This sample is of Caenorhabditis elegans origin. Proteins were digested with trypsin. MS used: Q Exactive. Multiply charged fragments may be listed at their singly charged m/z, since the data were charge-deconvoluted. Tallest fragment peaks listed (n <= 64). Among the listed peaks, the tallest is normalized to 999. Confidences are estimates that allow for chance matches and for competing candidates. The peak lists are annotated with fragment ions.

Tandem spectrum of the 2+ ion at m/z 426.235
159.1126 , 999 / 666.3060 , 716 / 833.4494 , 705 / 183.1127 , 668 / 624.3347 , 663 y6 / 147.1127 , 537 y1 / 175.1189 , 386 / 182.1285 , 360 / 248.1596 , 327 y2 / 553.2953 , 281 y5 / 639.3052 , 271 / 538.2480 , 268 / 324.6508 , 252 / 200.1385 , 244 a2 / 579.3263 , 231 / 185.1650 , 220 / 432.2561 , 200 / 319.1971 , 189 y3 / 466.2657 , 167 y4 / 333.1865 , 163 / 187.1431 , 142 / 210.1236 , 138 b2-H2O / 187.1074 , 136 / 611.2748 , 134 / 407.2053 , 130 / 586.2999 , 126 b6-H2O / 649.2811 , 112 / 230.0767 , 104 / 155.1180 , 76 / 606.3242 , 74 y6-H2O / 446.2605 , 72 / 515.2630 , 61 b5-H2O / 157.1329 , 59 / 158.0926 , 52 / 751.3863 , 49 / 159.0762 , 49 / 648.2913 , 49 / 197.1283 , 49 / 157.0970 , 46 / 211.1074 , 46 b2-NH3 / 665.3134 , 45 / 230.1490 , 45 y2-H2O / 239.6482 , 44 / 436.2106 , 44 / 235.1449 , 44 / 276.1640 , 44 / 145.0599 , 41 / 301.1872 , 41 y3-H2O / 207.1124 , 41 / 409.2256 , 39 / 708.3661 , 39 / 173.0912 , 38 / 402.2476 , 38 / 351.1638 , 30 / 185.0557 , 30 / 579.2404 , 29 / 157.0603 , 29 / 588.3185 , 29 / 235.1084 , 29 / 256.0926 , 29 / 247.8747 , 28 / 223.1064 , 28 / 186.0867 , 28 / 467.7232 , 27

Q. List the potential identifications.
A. QVASFATK
P(correct): 0.99

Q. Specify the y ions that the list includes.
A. y1, y2, y3, y4, y5 and y6.

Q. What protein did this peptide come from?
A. WD repeat-containing protein 46 (wdr-46, Q19873), residues 282 to 289.